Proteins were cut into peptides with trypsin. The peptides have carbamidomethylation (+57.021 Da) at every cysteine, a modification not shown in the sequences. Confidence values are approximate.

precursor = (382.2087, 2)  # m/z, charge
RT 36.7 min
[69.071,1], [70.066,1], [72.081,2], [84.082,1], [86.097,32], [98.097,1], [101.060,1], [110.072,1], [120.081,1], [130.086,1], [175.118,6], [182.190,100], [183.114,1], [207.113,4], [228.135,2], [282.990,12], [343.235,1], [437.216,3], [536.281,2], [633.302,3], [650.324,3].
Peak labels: 72.081 immonium V; 120.081 immonium F; 175.118 y1+; 228.135 b3+; 437.216 y3+; 536.281 y4+
Peptide call: AVGVDFR
Estimated probability: 90%
Modifications: none
Molecular formula: C34H54N10O10
Theoretical neutral mass: 762.4024 Da
Intensity explained: 9%
Measured neutral mass: 762.403 Da